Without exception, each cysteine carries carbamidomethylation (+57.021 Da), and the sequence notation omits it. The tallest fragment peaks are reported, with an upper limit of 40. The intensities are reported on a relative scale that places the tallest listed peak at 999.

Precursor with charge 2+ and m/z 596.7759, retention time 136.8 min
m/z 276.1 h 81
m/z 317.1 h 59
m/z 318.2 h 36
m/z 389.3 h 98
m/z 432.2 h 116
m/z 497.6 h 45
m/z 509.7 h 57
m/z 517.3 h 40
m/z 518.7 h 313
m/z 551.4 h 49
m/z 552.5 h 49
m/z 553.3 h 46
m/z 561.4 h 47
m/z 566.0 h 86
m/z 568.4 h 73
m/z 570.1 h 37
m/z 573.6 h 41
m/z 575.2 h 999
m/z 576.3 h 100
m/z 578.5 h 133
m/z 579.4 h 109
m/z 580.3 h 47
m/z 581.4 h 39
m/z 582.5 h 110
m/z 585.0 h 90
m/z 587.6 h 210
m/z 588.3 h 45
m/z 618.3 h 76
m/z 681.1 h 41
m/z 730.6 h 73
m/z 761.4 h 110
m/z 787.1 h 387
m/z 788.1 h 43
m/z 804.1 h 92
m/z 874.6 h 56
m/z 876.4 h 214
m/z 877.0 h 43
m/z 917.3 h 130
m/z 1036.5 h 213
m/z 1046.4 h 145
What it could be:
1. (carb)-LCDWWLEK 90%
PTMs: carbamylation on the N-terminus | Formula: C55H77N13O15S | Explained intensity: 61% | Backbone bonds with an ion: 7 of 7 | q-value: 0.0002 | Protein: SPbeta prophage-derived pesticidal crystal protein-like YokG (yokG, O32000) | Taxon: Bacillus subtilis | Neutral mass: 1191.537 Da | Residues whose order the peaks leave open: none
Annotated peaks: y4+ 575.2, y7++ 518.7, y6+ 876.4, y7+ 1036.5, precursor-H2O++ 587.6, b7+ 1046.4, b6+ 917.3, b3+ 432.2, y5+ 761.4, y4+ iso1 576.3, y3+ 389.3, y2+ 276.1, b4+ 618.3, b2+ 317.1, y7-H2O++ 509.7

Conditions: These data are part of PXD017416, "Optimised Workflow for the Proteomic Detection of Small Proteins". The sample was prepared from Bacillus subtilis subsp. subtilis str. 168. Recorded for this sample: strain: 168 trp+; material: cells; extract: Lys-C digest; method: LTQ Orbitrap Elite, CID. Acquired with CID fragmentation. Fragments were measured at unit resolution, so match them within 0.5 m/z.